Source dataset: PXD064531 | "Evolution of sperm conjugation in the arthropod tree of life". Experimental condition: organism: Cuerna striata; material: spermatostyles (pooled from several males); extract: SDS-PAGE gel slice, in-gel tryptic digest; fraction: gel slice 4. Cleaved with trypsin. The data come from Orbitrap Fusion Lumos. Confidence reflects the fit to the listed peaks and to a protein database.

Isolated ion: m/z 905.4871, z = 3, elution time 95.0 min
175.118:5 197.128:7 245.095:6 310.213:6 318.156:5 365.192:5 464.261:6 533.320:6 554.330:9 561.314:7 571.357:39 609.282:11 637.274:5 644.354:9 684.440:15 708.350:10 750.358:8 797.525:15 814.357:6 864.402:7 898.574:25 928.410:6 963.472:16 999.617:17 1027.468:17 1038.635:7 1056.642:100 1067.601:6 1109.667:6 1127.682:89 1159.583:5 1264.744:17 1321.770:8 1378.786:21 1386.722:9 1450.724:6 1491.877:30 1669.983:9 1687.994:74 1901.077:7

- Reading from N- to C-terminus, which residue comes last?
  It is arginine (R).

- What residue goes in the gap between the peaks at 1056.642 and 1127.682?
  The distance between the peaks is 71.040, which fits the residue mass of alanine (A), 71.037.

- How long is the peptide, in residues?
  26 residues in total.

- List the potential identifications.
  {"GFDPM[Oxidation]HINVPVIGGHAGTTIIPLVSR": "almost certain, 99%"}

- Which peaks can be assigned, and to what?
  175.118 (y1), 571.357 (y5), 684.440 (y6), 797.525 (y7), 898.574 (y8), 999.617 (y9), 1056.642 (y10), 1127.682 (y11), 1264.744 (y12), 1321.770 (y13), 1378.786 (y14), 1491.877 (y15), 1687.994 (y17), 1901.077 (y19), 814.357 (b7), 928.410 (b8), 1027.468 (b9), 1450.724 (b14), 554.330 (y5-17), 1038.635 (y10-18), 1109.667 (y11-18), 1669.983 (y17-18), 1067.601 (y21-17^2), 637.274 (b6-64), 750.358 (b7-64), 864.402 (b8-64), 963.472 (b9-64), 1386.722 (b14-64), 197.128 (int. VP), 245.095 (int. PM[Oxidation]), 310.213 (int. PVI), 365.192 (int. HIN), 464.261 (int. HINV), 561.314 (int. PVIGGH), 609.282 (int. PM[Oxidation]HIN), 708.350 (int. PM[Oxidation]HINV)

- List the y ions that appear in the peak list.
  y1, y5, y6, y7, y8, y9, y10, y11, y12, y13, y14, y15, y17 and y19.

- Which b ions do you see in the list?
  b7, b8, b9 and b14.